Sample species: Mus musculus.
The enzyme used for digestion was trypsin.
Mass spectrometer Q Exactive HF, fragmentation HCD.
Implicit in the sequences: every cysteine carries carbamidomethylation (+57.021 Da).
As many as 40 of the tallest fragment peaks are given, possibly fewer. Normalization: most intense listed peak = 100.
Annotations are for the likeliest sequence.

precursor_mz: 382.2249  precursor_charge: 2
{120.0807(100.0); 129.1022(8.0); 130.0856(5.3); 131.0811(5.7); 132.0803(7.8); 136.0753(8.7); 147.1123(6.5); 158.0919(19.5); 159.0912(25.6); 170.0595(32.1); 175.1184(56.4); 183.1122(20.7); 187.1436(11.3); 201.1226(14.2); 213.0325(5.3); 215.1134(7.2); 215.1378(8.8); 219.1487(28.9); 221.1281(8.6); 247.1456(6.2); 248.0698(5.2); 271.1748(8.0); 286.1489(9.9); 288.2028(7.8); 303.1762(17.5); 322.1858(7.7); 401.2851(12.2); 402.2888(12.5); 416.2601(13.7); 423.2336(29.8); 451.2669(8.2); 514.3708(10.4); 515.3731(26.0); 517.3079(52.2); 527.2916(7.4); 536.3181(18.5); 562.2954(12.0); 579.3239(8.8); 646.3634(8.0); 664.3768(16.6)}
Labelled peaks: 175.12: y1 +R | 303.18: y3 +AG | 416.26: y4 +L | 517.31: y5 +T | 664.38: y6 +F | 247.15: b2 +VF | 158.09: y1-NH3 | 215.11: y2-NH3 | 286.15: y3-NH3 | 646.36: y6-H2O | 219.15: a2 | 187.14: TL-CO internal | 215.14: TL internal | 120.08: imm F
Interpretation: VFTLAGR
Estimated confidence: 99%
Lower-ranked matches: none found
PTMs: none | Formula: C35H58N10O9 | Monoisotopic mass: 762.4388 Da | Precursor mass error: -4.7 ppm | Bond coverage: 5 of 6 | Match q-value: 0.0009 | From protein: L-fucose kinase (Fcsk, Q7TMC8) | Species: Mus musculus